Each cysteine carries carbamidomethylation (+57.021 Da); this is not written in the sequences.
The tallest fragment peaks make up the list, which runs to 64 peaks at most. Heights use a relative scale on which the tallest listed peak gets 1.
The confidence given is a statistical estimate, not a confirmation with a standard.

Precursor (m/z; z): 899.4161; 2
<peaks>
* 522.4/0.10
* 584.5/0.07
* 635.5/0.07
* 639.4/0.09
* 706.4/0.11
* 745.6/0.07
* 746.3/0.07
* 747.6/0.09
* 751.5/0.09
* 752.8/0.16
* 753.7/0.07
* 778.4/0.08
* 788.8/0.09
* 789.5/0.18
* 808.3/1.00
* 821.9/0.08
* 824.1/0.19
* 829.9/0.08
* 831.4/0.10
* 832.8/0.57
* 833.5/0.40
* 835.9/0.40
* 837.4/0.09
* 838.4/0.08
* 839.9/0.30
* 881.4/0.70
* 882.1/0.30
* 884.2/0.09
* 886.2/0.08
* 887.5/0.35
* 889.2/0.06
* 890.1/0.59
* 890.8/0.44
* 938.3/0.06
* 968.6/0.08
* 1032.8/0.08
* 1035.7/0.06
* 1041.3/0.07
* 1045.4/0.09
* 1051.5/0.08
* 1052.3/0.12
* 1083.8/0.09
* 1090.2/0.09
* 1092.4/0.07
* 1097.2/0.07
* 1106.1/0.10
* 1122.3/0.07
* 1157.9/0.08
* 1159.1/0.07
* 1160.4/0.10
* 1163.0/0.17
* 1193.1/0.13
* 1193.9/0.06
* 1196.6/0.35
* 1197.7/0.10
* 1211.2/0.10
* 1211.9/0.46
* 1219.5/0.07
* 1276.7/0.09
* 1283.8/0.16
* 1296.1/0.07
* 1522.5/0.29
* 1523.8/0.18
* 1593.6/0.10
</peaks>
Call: DGHIVLADFDLSFM(+15.99)TT (prob. 99%)
Calculated mass: 1796.8291 Da | Precursor mass error: -6.4 ppm | Explained intensity: 20% | Neutral mass: 1796.818 Da | Order not shown by the fragments: D1-V5, D8-F9, D10-L11, F13-M14
Interpreted peaks:
- y9, 1092.4
- y11 +LA, 1276.7
- b5, 522.4
- b6 +L, 635.5
- b7 +A, 706.4
- b9 +DF, 968.6
- b11 +DL, 1196.6
- b12 +S, 1283.8
- b14^2+ +FM(+15.99), 789.5
- b15^2+ +T, 839.9
- parent-18^2+, 890.1
- b11 13C, 1197.7

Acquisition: organism=Arabidopsis thaliana. Sample conditions: material: recombinant phototropin2 protein; genotype: wild type Phot2. Proteins were subjected to digestion with trypsin. Acquisition details: instrument LTQ Orbitrap, fragmentation CID. Fragment m/z values are accurate only to about 0.5.